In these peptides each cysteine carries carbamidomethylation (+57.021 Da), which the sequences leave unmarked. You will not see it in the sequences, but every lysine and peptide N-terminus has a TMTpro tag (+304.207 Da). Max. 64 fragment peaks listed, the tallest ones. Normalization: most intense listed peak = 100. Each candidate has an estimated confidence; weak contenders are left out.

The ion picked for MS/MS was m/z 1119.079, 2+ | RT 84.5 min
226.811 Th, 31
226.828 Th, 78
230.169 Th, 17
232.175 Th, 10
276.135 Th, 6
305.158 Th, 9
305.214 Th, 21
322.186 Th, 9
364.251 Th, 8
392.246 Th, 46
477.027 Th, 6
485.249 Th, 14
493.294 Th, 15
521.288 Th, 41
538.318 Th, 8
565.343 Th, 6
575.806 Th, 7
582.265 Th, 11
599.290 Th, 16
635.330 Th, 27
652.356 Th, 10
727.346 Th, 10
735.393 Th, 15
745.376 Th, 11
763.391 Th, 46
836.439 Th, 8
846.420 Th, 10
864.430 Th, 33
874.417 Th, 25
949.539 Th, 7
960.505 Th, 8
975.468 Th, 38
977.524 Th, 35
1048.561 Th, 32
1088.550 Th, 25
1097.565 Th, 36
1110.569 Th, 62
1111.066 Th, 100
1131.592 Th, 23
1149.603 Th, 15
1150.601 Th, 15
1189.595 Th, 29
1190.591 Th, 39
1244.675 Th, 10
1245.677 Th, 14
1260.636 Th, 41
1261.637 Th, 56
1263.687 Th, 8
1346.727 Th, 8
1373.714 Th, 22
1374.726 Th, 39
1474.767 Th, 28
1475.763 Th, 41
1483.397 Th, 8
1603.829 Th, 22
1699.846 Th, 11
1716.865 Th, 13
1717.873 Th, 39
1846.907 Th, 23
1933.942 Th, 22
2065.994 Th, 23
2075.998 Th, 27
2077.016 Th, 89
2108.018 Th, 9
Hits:
* SENQTLATITFQNYFR: 0.99
PTMs: only the fixed ones
Formula: C94[13C]7H154N24[15N]2O31
Calculated monoisotopic mass: 2236.1449 Da
Backbone bonds with an ion: 14 of 15
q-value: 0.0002
Neutral mass: 2236.143 Da
Fragment ions: 276.135 is int(FQ), 305.158 is y2-NH3, 305.214 is intact tag, 322.186 is y2, 364.251 is a1, 392.246 is b1, 485.249 is y3, 493.294 is a2, 521.288 is b2, 582.265 is y4-NH3, 599.290 is y4, 635.330 is b3, 727.346 is y5, 735.393 is a4, 745.376 is b4-H2O, 763.391 is b4, 836.439 is a5, 846.420 is b5-H2O, 864.430 is b5, 874.417 is y6, 975.468 is y7, 977.524 is b6, 1048.561 is b7, 1088.550 is y8, 1110.569 is precursor-NH3++, 1111.066 is precursor-NH3++ iso1, 1131.592 is b8-H2O, 1149.603 is b8, 1150.601 is b8 iso1, 1189.595 is y9, 1190.591 is y9 iso1, 1244.675 is b9-H2O, 1245.677 is b9-H2O iso1, 1260.636 is y10, 1261.637 is y10 iso1, 1373.714 is y11, 1474.767 is y12, 1475.763 is y12 iso1, 1699.846 is y14-NH3, 1716.865 is y14

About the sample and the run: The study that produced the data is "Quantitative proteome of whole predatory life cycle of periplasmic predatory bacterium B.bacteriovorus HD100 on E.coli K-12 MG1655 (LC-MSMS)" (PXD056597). The sample is from Bdellovibrio bacteriovorus HD100. Experimental condition: strain: HD100 and K-12 MG1655; material: cell pellet; genotype: wild type; medium: Ca/HEPES buffer. Cleavage enzyme: trypsin. Which instrument? Orbitrap Fusion Lumos.